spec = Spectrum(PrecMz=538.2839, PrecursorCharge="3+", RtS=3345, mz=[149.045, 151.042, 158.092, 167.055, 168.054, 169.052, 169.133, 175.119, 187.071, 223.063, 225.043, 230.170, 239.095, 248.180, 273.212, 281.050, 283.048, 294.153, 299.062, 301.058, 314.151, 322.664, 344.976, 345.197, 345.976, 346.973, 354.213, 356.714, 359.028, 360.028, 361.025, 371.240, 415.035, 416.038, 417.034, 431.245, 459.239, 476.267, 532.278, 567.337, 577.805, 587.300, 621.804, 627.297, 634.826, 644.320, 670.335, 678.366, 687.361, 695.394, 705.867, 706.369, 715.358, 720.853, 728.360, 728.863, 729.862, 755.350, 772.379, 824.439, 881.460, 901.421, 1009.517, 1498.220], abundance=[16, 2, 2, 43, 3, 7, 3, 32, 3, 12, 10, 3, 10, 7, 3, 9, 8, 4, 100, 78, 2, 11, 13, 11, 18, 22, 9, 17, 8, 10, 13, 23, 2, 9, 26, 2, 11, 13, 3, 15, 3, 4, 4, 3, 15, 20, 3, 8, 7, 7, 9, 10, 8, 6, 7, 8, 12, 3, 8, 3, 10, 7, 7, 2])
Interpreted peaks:
158.092 → y1-NH3
175.119 → y1
230.170 → intact tag
345.197 → b1
354.213 → y3-NH3
356.714 → y6²⁺
371.240 → y3
431.245 → a2
459.239 → b2
532.278 → precursor-H2O³⁺
567.337 → y5-NH3
577.805 → y11²⁺
587.300 → b3
621.804 → b10²⁺
627.297 → b4-NH3
634.826 → y12²⁺
644.320 → b4
670.335 → b11²⁺
687.361 → a5
695.394 → y6-NH3
715.358 → b5
755.350 → b6-NH3
772.379 → b6
824.439 → y7-NH3
881.460 → y8-NH3
901.421 → b7
1009.517 → y10-NH3
Top candidate: [TMT6plex]-DNQGAGEQGRPVR
How sure: 99%
Other candidates: none
Chemical formula: C62[13C]4H110N23[15N]O23 | Calculated mass: 1611.8280 Da | Precursor error: +1.1 ppm | Matched intensity: 31% | Source protein: Y-box-binding protein 1 (YBX1, P67809) | Residues: 222-234 | Species: Homo sapiens | Neutral mass: 1611.830 Da | Residues the ladder does not order: Q8-R10

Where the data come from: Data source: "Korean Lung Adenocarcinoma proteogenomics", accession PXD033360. Sample origin: Homo sapiens. Experimental condition: material: lung tissue; clinical group: never-smoker lung adenocarcinoma without EGFR or ALK alteration; extract: tryptic peptides, high-pH reversed-phase fraction, global proteome; fraction: 2. Enzymatic digestion was performed using trypsin. Spectra were acquired by HCD fragmentation; the instrument was Q Exactive.